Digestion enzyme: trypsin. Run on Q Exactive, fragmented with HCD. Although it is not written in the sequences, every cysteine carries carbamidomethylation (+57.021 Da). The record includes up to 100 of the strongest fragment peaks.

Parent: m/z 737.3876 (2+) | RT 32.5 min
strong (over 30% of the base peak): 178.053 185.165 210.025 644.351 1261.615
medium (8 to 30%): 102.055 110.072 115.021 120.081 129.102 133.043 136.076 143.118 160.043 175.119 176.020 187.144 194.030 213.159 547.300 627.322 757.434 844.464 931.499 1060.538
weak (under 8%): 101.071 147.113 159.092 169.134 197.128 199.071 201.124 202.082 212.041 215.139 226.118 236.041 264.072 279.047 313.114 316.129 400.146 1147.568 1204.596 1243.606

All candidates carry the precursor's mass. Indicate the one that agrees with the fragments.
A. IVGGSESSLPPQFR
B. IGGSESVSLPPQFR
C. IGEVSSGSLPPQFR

Answer: A

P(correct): 0.99
Fragment assignments: y1 175.119; y4 547.300; y5 644.351; y6 757.434; y7 844.464; y8 931.499; y9 1060.538; y10 1147.568; y11 1204.596; y12 1261.615; b2 213.159; y5-NH3 627.322; y12-H2O 1243.606; a2 185.165; int. SL 201.124; int. GGS 202.082; int. PQ 226.118; imm Q 101.071; imm E 102.055; imm F 120.081